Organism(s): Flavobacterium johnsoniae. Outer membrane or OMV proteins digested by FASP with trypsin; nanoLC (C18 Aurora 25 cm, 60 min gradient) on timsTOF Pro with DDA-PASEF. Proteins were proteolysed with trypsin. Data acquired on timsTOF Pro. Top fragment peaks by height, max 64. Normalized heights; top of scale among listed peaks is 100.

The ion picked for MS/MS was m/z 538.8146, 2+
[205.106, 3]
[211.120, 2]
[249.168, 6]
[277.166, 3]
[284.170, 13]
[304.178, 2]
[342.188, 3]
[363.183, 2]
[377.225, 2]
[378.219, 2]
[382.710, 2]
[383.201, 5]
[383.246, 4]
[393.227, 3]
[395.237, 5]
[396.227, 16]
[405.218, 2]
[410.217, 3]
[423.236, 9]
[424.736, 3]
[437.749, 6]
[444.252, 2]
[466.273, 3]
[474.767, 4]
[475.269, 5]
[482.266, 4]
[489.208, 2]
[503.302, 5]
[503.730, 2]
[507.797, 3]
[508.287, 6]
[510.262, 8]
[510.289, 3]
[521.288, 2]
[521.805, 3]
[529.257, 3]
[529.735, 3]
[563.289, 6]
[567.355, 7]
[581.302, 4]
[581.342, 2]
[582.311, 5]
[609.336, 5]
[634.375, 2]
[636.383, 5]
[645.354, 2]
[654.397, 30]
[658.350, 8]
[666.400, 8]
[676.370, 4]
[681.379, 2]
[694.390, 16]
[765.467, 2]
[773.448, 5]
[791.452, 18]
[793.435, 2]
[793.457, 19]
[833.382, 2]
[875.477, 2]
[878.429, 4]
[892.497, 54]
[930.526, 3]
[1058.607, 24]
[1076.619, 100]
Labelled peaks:
284.170	y2+ +HK
383.246	y3+ +V
567.355	y5+ +AL
654.397	y6+ +S
791.452	y7+ +H
396.227	y7++
892.497	y8+ +T
503.302	y9++ +L
423.236	b4+
510.262	b5+ +S
581.302	b6+ +A
694.390	b7+ +L
793.457	b8+ +V
930.526	b9+ +H
636.383	y6-H2O+
773.448	y7-H2O+
875.477	y8-NH3+
437.749	y8-H2O++
405.218	b4-H2O+
563.289	b6-H2O+
676.370	b7-H2O+
395.237	a4+
1076.619	precursor+
Ranked matches:
#1 ALTHSALVHK, 0.99
Mods: none
Calculated mass: 1075.6138 Da
Mass error: +0.8 ppm
Intensity explained: 69%
Bond coverage: 9 of 9
Source protein: Large ribosomal subunit protein bL35 (rpmI, A5FP03)
Neutral mass: 1075.615 Da
Cleavage: one end was not made by the enzyme
Order taken from the database: none